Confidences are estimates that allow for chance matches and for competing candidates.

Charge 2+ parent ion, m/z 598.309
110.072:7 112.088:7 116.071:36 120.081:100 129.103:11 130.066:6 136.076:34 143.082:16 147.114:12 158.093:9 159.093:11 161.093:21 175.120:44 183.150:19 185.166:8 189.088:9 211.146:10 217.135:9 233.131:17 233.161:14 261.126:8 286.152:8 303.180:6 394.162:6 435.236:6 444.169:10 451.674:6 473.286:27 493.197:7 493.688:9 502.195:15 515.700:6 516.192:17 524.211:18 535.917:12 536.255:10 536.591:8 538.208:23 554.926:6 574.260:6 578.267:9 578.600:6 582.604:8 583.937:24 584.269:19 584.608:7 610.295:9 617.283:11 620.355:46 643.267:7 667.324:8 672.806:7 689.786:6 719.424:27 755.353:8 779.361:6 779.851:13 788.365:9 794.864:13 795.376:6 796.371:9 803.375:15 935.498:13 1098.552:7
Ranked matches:
1. PYSEVFGLQR (uncertain)
2. PYSEVFGIQR (uncertain)
Mass alone cannot separate the I and L versions.
Neutral mass: 1194.603 Da
Explained peaks (first sequence): 112.088 = immonium R-NH3, 120.081 = immonium F, 136.076 = immonium Y, 158.093 = y1-NH3, 175.120 = y1, 233.131 = a2, 261.126 = b2, 286.152 = y2-NH3, 303.180 = y2, 473.286 = y4, 620.355 = y5, 719.424 = y6, 935.498 = y8, 1098.552 = y9

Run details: Digestion was done with trypsin. Fragmentation was carried out by HCD.